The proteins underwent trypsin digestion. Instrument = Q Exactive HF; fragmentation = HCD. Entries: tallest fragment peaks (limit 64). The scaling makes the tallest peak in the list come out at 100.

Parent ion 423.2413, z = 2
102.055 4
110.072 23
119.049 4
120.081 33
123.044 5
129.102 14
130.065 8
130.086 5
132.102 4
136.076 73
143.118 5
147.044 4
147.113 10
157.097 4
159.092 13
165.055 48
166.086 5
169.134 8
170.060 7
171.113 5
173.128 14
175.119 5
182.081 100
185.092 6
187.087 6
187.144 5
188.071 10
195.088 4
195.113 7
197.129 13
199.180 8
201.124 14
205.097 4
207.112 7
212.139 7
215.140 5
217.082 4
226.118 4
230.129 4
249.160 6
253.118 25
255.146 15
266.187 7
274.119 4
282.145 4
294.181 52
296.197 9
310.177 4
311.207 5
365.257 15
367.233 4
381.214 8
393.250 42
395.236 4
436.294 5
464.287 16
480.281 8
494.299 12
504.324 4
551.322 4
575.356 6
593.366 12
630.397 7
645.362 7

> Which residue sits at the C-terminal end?
Tyrosine, symbol Y.

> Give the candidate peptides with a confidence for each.
ISPPVVAY
Posterior probability: 98%

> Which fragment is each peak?
y1 (182.08) | immonium Y (136.08) | internal PPV (294.18) | internal PPVV (393.25) | y2 (253.12) | internal PPVVA (464.29) | a2 (173.13) | b2 (201.12) | b6 (593.37) | b5 (494.30) | internal PVV (296.20) | internal SPPV (381.21) | y6 (645.36) | b6-H2O (575.36) | internal SPP (282.15) | internal PVVA (367.23)

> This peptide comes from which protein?
Elongation factor 2 (EFT1, P32324), residues 556 to 563.